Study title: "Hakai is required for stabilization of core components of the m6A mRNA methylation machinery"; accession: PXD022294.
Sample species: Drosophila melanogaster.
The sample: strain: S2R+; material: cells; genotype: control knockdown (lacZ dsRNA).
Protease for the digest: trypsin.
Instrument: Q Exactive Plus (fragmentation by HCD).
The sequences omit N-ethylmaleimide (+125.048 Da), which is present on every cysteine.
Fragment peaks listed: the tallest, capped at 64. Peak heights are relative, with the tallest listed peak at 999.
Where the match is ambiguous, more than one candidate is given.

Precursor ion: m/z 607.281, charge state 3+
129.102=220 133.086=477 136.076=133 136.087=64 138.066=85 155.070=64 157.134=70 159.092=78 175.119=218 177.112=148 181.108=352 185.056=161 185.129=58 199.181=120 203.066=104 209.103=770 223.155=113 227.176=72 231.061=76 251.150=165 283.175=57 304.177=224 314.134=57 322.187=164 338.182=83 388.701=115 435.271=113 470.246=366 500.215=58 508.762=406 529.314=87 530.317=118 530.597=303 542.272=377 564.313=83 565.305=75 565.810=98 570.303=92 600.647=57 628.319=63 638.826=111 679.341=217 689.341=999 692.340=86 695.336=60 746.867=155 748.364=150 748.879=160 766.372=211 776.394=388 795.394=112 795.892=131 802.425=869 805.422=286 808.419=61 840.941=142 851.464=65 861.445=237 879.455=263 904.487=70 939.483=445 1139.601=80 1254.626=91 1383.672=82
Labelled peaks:
y1: 175.119
y5: 679.341
y6: 776.394
y6++: 388.701
y7: 904.487
y9++: 638.826
y11++: 746.867
y12++: 795.394
y12+++: 530.597
b2: 231.061
a2: 203.066
immonium W: 159.092
y12++ iso1: 795.892
Shortlist:
1) DDPSEWWKPFVEER (confidence 90%)
Modifications: none
Elemental formula: C84H114N20O26
Theoretical neutral mass: 1818.8213 Da
Share of listed intensity explained: 17%
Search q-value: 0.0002
From protein: Transcriptional regulator ATRX homolog (XNP, Q9GQN5)
Observed mass: 1818.821 Da
Order not fixed by the main ion series: S4-E5, F10-E13